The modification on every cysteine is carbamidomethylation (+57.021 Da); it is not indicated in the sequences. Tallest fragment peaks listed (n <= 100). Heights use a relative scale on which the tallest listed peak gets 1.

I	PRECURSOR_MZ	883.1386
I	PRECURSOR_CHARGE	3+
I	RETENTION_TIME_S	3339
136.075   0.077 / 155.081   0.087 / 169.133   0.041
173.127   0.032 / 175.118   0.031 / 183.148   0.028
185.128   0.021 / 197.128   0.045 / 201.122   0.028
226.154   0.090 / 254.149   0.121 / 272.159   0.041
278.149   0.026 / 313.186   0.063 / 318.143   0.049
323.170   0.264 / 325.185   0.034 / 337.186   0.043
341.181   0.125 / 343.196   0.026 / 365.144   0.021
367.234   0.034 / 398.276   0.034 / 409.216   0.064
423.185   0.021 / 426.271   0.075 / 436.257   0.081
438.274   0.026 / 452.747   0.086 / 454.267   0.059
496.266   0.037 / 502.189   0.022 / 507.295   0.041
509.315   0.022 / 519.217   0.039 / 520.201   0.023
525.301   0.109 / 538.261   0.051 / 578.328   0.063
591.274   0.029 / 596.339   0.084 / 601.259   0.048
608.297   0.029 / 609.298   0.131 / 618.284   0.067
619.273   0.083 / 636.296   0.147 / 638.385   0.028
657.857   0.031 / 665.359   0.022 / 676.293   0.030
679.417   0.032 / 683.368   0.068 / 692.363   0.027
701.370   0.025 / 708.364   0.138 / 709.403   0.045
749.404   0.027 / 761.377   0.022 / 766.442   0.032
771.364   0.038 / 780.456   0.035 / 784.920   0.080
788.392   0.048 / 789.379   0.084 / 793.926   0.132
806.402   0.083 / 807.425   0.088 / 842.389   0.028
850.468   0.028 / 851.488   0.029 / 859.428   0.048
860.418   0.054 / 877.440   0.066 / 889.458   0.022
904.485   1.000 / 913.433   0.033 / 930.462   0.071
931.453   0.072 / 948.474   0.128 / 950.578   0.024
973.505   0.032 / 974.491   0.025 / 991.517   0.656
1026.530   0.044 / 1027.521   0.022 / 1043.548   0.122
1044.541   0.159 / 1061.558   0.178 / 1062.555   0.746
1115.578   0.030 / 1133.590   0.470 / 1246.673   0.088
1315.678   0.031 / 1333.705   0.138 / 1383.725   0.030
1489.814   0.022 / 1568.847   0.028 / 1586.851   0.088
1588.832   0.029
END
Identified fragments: 175.118 y1 +R | 409.216 y3 +YA | 538.261 y4 +E | 609.298 y5 +A | 708.364 y6 +V | 807.425 y7 +V | 904.485 y8 +P | 452.747 y8 2+ | 991.517 y9 +S | 496.266 y9 2+ | 1062.555 y10 +A | 1133.590 y11 +A | 1246.673 y12 +L | 1333.705 y13 +S | 1586.851 y16 +PGV | 793.926 y16 2+ | 850.468 y17 2+ +L | 423.185 b4 | 636.296 b6 +NV | 806.402 b8 +GL | 877.440 b9 +A | 948.474 b10 +A | 1061.558 b11 +L | 973.505 y9-H2O | 974.491 y9-NH3 | 1115.578 y11-H2O | 784.920 y16-H2O 2+ | 155.081 b2-H2O | 318.143 b3-H2O | 519.217 b5-H2O | 520.201 b5-NH3 | 618.284 b6-H2O | 619.273 b6-NH3 | 676.293 b7-NH3 | 788.392 b8-H2O | 789.379 b8-NH3 | 859.428 b9-H2O | 860.418 b9-NH3 | 930.462 b10-H2O | 931.453 b10-NH3 | 1043.548 b11-H2O | 1044.541 b11-NH3 | 1383.725 b15-H2O | 608.297 a6 | 169.133 int. PV-CO | 173.127 int. SL-CO | 185.128 int. LA | 197.128 int. PV | 201.122 int. SL | 254.149 int. PGV | 272.159 int. SLA | 313.186 int. GLAA | 341.181 int. PGVS | 343.196 int. SLAA | 365.144 int. YSN | 367.234 int. LPGV | 454.267 int. PGVSL | 525.301 int. PGVSLA | 136.075 Y immonium
Top candidate: ATYSNVGLAALPGVSLAASPVVAEYAR
Conf.: almost certain, 99%
Matched intensity: 79%
Cleavages seen: 18 of 26
From protein: Lck-interacting transmembrane adapter 1 (LIME1, Q9H400)
Residues: 143-169
Protein's organism: Homo sapiens
Neutral mass: 2646.394 Da
Residues whose order the peaks leave open: A1-S4, N5-V6, G7-L8, P12-V14, Y25-A26

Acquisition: Source organism: Homo sapiens. Fragment ions were generated by HCD.